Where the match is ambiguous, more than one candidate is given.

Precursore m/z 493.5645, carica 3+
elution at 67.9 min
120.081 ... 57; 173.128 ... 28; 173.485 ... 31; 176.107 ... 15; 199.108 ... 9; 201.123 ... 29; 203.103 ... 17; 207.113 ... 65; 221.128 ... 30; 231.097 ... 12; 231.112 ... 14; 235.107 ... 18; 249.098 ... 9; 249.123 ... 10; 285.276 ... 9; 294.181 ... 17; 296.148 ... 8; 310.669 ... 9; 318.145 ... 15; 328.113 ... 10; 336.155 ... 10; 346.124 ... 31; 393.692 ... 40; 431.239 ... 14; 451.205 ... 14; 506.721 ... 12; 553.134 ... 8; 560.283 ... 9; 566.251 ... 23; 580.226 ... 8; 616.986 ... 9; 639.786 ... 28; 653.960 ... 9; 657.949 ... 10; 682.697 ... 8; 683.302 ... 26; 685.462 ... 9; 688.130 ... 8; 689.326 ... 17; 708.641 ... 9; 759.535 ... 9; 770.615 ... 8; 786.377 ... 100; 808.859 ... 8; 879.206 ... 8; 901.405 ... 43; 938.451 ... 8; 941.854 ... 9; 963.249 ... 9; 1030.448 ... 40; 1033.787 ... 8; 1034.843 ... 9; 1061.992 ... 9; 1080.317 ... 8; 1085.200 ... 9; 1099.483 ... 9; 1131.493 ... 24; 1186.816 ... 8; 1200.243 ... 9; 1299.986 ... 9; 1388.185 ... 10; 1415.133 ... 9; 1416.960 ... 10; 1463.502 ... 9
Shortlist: {"ISFTEDPEEHFK": "99%"}
PTMs: none
Chemical formula: C67H95N15O23
Precursor mass error: -0.6 ppm
Share of listed intensity explained: 69%
Bond coverage: 10 of 11
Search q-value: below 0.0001
Measured neutral mass: 1477.672 Da
Order taken from the database: F11-K12
Annotated peaks: immonium F = 120.081, a2 = 173.128, b2 = 201.123, TE-CO internal = 203.103, SF-CO internal = 207.113, FT-CO internal = 221.128, TE internal = 231.097, FT-H2O internal = 231.112, SF internal = 235.107, FT internal = 249.123, y2 = 294.181, SFT-H2O internal = 318.145, TED-H2O internal = 328.113, SFT internal = 336.155, TED internal = 346.124, y6 2+ = 393.692, y3 = 431.239, y7 2+ = 451.205, y8-H2O 2+ = 506.721, y4 = 560.283, y9 2+ = 566.251, y10 2+ = 639.786, y11 2+ = 683.302, y5 = 689.326, y6 = 786.377, y7 = 901.405, y8 = 1030.448, y9 = 1131.493

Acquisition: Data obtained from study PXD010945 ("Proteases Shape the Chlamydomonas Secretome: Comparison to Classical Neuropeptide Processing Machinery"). Derived from Chlamydomonas reinhardtii. Sample details: material: soluble secretome of mating gametes; extract: SDS-PAGE gel slice, tryptic digest. The digestion used trypsin. Instrument = Orbitrap Fusion.